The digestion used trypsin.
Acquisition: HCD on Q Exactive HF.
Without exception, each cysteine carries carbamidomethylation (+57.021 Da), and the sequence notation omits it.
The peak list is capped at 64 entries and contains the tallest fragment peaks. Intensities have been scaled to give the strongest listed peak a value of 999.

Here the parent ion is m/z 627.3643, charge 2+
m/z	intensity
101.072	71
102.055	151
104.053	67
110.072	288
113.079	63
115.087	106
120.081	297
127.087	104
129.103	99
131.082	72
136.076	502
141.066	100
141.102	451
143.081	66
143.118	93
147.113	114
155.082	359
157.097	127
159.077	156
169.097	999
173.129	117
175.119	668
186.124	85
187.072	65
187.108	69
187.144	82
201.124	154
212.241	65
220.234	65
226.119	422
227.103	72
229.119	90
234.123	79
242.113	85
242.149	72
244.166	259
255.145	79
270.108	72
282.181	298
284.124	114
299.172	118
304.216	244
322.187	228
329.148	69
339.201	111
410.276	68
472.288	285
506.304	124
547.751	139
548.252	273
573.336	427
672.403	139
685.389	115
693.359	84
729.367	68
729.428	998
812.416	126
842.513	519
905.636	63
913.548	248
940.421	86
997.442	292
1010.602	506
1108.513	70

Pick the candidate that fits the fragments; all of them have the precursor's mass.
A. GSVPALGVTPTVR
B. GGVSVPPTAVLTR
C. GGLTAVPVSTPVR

Selected: A, GSVPALGVTPTVR. Match counts for b and y ions: 8 for A, 1 for B and 2 for C.

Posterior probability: 99%
Peak identities: y7+ (729.428), y1+ (175.119), y8+ (842.513), y10+ (1010.602), y5+ (573.336), b3-H2O+ (226.119), PAL internal (282.181), y4+ (472.288), y9+ (913.548), y6+ (672.403), PALG internal (339.201), ALG internal (242.149)